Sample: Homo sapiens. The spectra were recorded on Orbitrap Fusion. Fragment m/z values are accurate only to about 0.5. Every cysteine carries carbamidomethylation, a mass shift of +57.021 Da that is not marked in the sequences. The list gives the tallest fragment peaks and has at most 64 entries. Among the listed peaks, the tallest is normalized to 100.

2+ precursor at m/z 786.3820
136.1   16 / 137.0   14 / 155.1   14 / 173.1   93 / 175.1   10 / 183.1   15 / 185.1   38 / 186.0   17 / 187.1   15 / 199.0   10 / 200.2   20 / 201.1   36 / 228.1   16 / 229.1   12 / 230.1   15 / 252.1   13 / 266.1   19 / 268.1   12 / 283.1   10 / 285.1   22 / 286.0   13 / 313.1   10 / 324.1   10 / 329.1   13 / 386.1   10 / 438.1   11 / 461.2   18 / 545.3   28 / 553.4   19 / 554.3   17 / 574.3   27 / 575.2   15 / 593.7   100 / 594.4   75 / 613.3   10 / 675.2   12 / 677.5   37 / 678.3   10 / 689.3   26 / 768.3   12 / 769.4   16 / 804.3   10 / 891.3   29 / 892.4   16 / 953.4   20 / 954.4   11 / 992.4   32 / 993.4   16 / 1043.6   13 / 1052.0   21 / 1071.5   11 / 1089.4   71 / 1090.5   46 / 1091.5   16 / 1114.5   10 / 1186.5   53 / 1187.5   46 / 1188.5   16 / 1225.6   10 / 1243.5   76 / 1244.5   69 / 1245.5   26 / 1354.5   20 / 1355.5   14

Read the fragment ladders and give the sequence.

The precursor, m/z 786.3820 with charge state 2+, has neutral mass 1570.749 Da.

y ladder, read from the C-terminal end, beginning with water plus a proton (19.018):
y 185.1: +166.1 = residues not identified by this step
y 461.2: +276.1 = a gap, perhaps E + F, or E + M(+15.99), or L/I + Y
y 574.3: +113.1 = L/I
y 689.3: +115.0 = D
y 804.3: +115.0 = D
y 891.3: +87.0 = S
y 992.4: +101.1 = T
y 1089.4: +97.0 = P
y 1186.5: +97.1 = P
y 1243.5: +57.0 = G
From the end of the y ladder to the whole peptide (MH+): 328.3 = residues not identified by this step

b series from the N-terminal end, starting value H+ (1.007):
b2 201.1: +200.1 = a gap, perhaps A + E, or L/I + S, or T + V
b3 329.1: +128.0 = K/Q
b4 386.1: +57.0 = G
b 768.3: +382.2 = residues not identified by this step

Sequence with mass gaps: [200.1](K/Q)GPPTSDDL[276.1][166.1]. L = Leu or Ile.

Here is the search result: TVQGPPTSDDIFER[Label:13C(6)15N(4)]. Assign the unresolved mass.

Gap 200.1 -> TV (200.116)
Gap 276.1 -> FE (276.111)
Gap 166.1 -> R[Label:13C(6)15N(4)] (166.109)
The whole peptide comes to 1570.750 Da, against 1570.749 measured.

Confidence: 99%
Fragment ions:
y1 185.1
y3 461.2
y4 574.3
y5 689.3
y6 804.3
y7 891.3
y8 992.4
y9 1089.4
y9²⁺ 545.3
y10 1186.5
y10²⁺ 593.7
y11 1243.5
b2 201.1
b3 329.1
b4 386.1
b8 768.3
y12-NH3 1354.5
b2-H2O 183.1
a2 173.1
y7 M+1 892.4
y8 M+1 993.4
y9 M+1 1090.5
y10 M+1 1187.5
y11 M+1 1244.5
y12-NH3 M+1 1355.5